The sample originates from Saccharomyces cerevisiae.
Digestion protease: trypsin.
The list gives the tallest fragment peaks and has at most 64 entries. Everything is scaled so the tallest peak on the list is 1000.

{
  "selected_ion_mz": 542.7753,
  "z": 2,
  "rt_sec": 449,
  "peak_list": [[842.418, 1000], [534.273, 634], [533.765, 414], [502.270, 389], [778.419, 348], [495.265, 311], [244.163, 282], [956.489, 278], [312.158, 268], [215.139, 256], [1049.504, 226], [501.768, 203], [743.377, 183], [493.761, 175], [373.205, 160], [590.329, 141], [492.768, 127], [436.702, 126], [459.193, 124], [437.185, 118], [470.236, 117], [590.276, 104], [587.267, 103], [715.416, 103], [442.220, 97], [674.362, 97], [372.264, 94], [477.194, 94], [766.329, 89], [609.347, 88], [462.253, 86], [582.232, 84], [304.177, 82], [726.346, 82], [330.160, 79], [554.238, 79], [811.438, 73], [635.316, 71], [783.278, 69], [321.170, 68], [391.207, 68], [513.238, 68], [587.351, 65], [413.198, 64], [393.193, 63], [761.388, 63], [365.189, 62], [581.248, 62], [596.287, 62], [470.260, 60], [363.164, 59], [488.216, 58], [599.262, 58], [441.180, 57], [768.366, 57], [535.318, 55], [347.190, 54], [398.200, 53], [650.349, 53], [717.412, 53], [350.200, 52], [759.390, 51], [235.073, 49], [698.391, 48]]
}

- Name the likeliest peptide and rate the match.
  EISM[Oxidation]LNHPK - 0.95

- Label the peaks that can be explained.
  {"y7": 842.418, "precursor-H2O++": 533.765, "y4": 495.265, "y2": 244.163, "b3-H2O": 312.158, "a2": 215.139, "b4-H2O": 459.193, "b5": 590.276, "b4": 477.194, "b3": 330.160, "y7-NH3++": 413.198, "int LNH": 365.189, "int SM[Oxidation]": 235.073}

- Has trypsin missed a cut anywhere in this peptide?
  It has none.

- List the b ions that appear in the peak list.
  b3, b4 and b5.

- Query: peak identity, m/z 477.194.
  The signal at m/z 477.194 corresponds to b4, namely the first 4 residues (EISM), charge 1+.